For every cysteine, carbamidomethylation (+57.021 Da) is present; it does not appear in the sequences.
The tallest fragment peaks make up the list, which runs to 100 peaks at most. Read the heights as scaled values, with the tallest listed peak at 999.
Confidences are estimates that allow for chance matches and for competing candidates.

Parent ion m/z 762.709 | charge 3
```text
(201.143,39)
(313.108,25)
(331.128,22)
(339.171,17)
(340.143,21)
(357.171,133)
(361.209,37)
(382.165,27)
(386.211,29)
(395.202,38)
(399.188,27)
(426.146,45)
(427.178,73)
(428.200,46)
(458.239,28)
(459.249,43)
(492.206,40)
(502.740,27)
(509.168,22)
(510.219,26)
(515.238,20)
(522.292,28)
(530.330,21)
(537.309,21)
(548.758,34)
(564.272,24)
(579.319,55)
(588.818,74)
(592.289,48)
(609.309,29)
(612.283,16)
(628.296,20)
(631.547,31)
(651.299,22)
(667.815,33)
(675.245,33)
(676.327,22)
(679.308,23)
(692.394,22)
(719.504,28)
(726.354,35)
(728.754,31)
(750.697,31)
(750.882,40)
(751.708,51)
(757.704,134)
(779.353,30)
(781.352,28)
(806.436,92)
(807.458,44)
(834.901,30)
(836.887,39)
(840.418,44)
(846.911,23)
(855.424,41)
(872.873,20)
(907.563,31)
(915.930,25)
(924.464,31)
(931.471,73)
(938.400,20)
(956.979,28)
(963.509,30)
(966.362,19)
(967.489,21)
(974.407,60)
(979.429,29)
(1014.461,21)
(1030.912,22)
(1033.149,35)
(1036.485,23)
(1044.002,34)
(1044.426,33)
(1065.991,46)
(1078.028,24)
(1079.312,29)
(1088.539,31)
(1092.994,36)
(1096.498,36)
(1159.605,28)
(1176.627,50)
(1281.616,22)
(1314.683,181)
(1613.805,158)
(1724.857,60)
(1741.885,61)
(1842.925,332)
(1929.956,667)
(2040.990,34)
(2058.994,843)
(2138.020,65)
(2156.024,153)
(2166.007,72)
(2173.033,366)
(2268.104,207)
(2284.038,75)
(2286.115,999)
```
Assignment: INESTQNWHQLENIGN(+0.98)FIK
Posterior probability: 30%
Measured neutral mass: 2285.105 Da
Fragment annotation:
internal NES 331.13
b(3)-H2O 339.17
b(3) 357.17
b(4)-NH3 427.18
y(4) 522.29
y(5) 579.32
y(10)^2 588.82
b(11)-NH3^2 667.82
b(11)^2 676.33
y(6) 692.39
y(7) 806.44
y(16)-NH3^2 956.98
y(18)-H2O^2 1078.03
y(10)-NH3 1159.61
y(10) 1176.63
y(13) 1613.81
y(14)-NH3 1724.86
y(14) 1741.89
y(15) 1842.93
y(16) 1929.96
y(17)-H2O 2040.99
y(17) 2058.99
y(18)-NH3 2156.02
y(18) 2173.03
parent 2286.12

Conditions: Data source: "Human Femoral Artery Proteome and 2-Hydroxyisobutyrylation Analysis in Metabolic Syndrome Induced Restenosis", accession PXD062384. The sample was sourced from Homo sapiens. The study examines how metabolic syndrome relates to restenosis after stenting in peripheral arterial disease, profiling the proteome and lysine 2-hydroxyisobutyrylation (Khib) in human femoral artery tissue. Whole-proteome and Khib-modified peptide analyses were performed on restenotic vessels from patients with and without metabolic syndrome. The proteins had been digested by trypsin. Acquisition instrument: timsTOF Pro. Note that fragments of known charge are reported as if singly charged.